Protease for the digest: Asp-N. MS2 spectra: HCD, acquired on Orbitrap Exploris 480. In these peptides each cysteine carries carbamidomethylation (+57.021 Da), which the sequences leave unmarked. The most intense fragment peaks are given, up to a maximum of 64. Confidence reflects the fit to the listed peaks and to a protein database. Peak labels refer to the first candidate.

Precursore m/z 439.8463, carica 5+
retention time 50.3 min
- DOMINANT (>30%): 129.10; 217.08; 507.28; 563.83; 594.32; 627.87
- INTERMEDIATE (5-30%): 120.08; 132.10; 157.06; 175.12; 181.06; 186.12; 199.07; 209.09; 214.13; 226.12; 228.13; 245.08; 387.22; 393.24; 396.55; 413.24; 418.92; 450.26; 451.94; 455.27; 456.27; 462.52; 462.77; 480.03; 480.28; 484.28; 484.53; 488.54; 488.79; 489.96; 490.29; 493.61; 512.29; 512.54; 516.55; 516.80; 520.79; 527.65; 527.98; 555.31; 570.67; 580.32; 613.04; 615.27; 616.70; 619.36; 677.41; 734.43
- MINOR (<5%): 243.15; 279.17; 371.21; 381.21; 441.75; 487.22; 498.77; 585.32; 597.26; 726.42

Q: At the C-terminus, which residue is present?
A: That is arginine (R).

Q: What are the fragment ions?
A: 175.12 -> y1+, 393.24 -> y7++, 450.26 -> y8++, 507.28 -> y9++, 563.83 -> y10++, 627.87 -> y11++, 418.92 -> y11+++, 677.41 -> y12++, 451.94 -> y12+++, 734.43 -> y13++, 489.96 -> y13+++, 527.65 -> y14+++, 613.04 -> y16+++, 245.08 -> b2+, 487.22 -> b4+, 615.27 -> b5+, 441.75 -> y8-NH3++, 498.77 -> y9-NH3++, 619.36 -> y11-NH3++, 597.26 -> b5-H2O+, 217.08 -> a2+, 214.13 -> GR internal, 228.13 -> LN internal, 243.15 -> NK internal, 371.21 -> NKQ internal, 490.29 -> y13+++ iso1, 527.98 -> y14+++ iso1

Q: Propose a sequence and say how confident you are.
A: DENKQLNVKLNNGRVANLR
Confidence: 0.99